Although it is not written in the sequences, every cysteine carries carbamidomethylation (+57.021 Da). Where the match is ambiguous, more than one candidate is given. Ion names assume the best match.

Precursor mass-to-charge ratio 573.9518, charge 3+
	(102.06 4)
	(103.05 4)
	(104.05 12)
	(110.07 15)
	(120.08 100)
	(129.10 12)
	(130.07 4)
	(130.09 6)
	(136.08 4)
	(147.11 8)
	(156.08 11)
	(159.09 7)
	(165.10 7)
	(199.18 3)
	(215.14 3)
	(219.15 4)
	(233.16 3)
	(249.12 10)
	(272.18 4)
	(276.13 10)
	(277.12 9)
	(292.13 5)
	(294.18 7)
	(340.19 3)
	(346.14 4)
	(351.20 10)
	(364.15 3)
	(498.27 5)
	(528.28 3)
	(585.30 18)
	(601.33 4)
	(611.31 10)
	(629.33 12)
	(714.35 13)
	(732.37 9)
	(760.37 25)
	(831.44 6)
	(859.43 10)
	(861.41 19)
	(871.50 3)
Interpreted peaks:
147.11,y1+ +K
294.18,y2+ +F
351.20,y3+ +G
498.27,y4+ +F
585.30,y5+ +S
714.35,y6+ +E
861.41,y7+ +F
528.28,b4+
629.33,b5+ +T
760.37,b6+ +M
859.43,b7+ +V
129.10,y1-H2O+
130.09,y1-NH3+
611.31,b5-H2O+
102.06,a1+
601.33,a5+
732.37,a6+
831.44,a7+
215.14,internal LT
249.12,internal FE-CO
277.12,internal FE
292.13,internal SFG
346.14,internal FES-H2O
364.15,internal FES
104.05,M immonium
120.08,F immonium
Hits:
- ERELTMVFESFGFK (prob. 0.99)
Formula: C79H118N18O23S
Mass error: -0.1 ppm
Explained intensity: 80%
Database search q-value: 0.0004
Protein match: RNase adapter protein RapZ (rapZ, P0A896)
Residues: 157-170
Measured neutral mass: 1718.834 Da
Stretches of unproven order: E1-L4

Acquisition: Sample source (organism): Escherichia coli. Conditions of this sample: strain: K-12 BW25113; material: cell lysate (soluble high molecular weight proteome); treatment: crosslinked with disuccinimidyl suberate; extract: SEC fractions pooled, SCX and hSAX fractionation; fraction: SCX 18, hSAX 10. Enzyme used for proteolysis: trypsin. Spectrometer: Q Exactive.